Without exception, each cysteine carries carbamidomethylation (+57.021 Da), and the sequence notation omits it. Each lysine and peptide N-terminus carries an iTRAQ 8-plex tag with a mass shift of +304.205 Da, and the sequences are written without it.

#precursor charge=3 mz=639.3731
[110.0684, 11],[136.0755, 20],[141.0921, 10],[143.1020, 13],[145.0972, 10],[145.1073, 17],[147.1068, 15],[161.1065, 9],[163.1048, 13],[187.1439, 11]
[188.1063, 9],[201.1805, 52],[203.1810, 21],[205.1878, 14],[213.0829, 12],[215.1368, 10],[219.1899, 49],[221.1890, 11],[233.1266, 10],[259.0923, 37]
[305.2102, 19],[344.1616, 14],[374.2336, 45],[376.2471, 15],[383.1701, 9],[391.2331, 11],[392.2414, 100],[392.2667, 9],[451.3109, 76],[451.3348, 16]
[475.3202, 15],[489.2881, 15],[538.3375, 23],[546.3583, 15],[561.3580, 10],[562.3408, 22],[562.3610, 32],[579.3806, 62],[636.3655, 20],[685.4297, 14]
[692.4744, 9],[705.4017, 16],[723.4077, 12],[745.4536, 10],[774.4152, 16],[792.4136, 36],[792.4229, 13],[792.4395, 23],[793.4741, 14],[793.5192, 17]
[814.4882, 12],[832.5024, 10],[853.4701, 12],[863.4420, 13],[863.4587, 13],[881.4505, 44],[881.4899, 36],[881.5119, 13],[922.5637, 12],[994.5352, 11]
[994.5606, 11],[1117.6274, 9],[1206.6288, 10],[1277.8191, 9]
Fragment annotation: 451.3109 (y1), 579.3806 (y2), 692.4744 (y3), 793.5192 (y4), 922.5637 (y5), 392.2414 (b1), 489.2881 (b2), 636.3655 (b3), 723.4077 (b4), 881.4505 (b6), 994.5606 (b7), 562.3408 (y2-NH3), 705.4017 (y10-H2O++), 792.4229 (b5-H2O), 863.4587 (b6-H2O), 1206.6288 (b9-H2O)
Assignment: SPFSSALETLQK
Certainty: high
Theoretical neutral mass: 1915.0876 Da
Error: +5.1 ppm
Bonds covered: 10 of 11
Observed mass: 1915.097 Da
Peptide ends: one end was not made by the enzyme
Order taken from the database: S5-A6

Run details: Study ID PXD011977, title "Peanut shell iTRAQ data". Sampled organism(s): Arachis hypogaea. Sample details: run type: fraction series; material: shell; extract: high-pH reversed-phase peptide fraction; itraq channels: mixed treatment conditions. The digestion used trypsin. MS instrument: TripleTOF 5600.